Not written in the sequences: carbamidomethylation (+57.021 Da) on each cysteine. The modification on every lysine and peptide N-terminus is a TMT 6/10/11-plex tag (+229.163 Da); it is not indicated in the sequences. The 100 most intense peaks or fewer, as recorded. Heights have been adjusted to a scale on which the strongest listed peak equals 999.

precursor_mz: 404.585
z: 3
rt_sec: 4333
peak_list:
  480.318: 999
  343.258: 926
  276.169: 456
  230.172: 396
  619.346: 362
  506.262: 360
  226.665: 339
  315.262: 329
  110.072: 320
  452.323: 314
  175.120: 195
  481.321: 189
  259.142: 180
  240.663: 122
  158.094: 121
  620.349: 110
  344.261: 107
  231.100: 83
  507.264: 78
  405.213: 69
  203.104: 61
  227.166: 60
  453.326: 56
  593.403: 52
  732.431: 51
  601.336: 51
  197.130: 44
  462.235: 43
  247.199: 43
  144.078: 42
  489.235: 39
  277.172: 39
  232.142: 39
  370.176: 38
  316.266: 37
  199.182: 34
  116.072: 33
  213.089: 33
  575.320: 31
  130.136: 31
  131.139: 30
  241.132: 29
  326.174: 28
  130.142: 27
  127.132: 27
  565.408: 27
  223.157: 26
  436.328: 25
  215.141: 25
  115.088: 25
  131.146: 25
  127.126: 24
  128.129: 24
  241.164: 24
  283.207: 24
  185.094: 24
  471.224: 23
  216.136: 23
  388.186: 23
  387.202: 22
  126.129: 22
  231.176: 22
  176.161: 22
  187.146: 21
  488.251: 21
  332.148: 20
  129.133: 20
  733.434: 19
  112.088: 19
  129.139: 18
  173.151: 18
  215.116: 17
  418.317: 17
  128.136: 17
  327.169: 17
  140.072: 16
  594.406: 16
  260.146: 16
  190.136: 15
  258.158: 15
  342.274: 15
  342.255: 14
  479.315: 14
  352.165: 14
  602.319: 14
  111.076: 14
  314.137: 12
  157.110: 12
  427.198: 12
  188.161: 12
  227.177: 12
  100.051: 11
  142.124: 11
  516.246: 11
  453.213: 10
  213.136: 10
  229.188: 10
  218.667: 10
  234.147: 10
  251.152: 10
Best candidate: LHILTETR, probability 99%
Calculated monoisotopic mass: 1210.7237 Da | Backbone bonds with an ion: 6 of 7 | Protein match: DNA repair protein RadA (radA, B8G1T4) | Protein positions: 140-147 | Species: Desulfitobacterium hafniense | Precursor neutral mass: 1210.733 Da | Order not fixed by the main ion series: T5-E6
Interpreted peaks:
ion	m/z
y1	175.120
y2	276.169
y4	506.262
y5	619.346
y6	732.431
b1	343.258
b2	480.318
b2^2	240.663
b3	593.403
y1-18	157.110
y1-17	158.094
y2-18	258.158
y2-17	259.142
y3-18	387.202
y3-17	388.186
y4-18	488.251
y4-17	489.235
y5-18	601.336
y5-17	602.319
a1	315.262
a2	452.323
a3	565.408
internal LT-28	187.146
internal LT-18	197.130
internal IL-28	199.182
internal TE-28	203.104
internal TE-18	213.089
internal LT	215.141
internal HI-28	223.157
internal IL	227.177
internal TE	231.100
internal HI	251.152
internal TET-18	314.137
internal TET	332.148
imm(H)	110.072
imm(R-17)	112.088
intact tag	230.172
tag reporter	126.129
tag reporter	127.126
tag reporter	127.132
tag reporter	128.129
tag reporter	128.136
tag reporter	129.133
tag reporter	129.139
tag reporter	130.136
tag reporter	130.142
tag reporter	131.139
tag reporter	131.146
imm(H) M+1	111.076
intact tag M+1	231.176
b2^2 M+1	241.164
y2-17 M+1	260.146
y2 M+1	277.172
a1 M+1	316.266
b1 M+1	344.261
a2 M+1	453.326
b2 M+1	481.321
y4 M+1	507.264
b3 M+1	594.406
y5 M+1	620.349
y6 M+1	733.434

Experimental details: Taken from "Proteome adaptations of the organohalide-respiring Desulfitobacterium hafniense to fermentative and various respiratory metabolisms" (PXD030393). The sample was prepared from Desulfitobacterium hafniense DCB-2. Sample conditions: strain: DCB-2; material: cells; extract: OFF-Gel peptide fraction; fraction: 09. Proteins were cut into peptides with trypsin. Acquisition: HCD on Orbitrap Fusion Lumos.